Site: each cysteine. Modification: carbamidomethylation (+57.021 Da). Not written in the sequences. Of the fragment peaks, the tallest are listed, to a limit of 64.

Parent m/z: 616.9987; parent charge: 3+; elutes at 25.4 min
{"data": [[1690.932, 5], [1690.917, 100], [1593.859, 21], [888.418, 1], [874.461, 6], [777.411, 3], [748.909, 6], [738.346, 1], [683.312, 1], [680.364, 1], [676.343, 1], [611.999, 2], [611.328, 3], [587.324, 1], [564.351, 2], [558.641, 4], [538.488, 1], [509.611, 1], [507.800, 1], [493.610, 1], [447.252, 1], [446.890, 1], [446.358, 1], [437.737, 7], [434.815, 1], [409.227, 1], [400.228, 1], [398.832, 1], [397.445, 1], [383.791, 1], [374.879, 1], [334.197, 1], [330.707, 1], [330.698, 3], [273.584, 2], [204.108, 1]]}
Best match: ASPPPAKPASAPTEITWK 90%
Formula: C85H133N21O25
Calculated mass: 1847.9781 Da
From protein: Uncharacterized protein CC_0911 (CC_0911, P33976)
Location: 101-118
Precursor neutral mass: 1847.974 Da
Residues the ladder does not order: A1-S2, P5-A9, S10-A11, E14-K18
Fragment assignments:
y6	777.411
y7	874.461
y7++	437.737
y14++	748.909
y15	1593.859
y16	1690.917
b9++	409.227
b13++	587.324
b9-H2O++	400.228
p-NH3+++	611.328

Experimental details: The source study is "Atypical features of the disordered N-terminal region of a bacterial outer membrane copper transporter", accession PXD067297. Material from Caulobacter vibrioides NA1000 was analysed. The sample: strain: NA1000; medium: PYE. Digestion protease: trypsin. The peptides were measured on timsTOF Pro.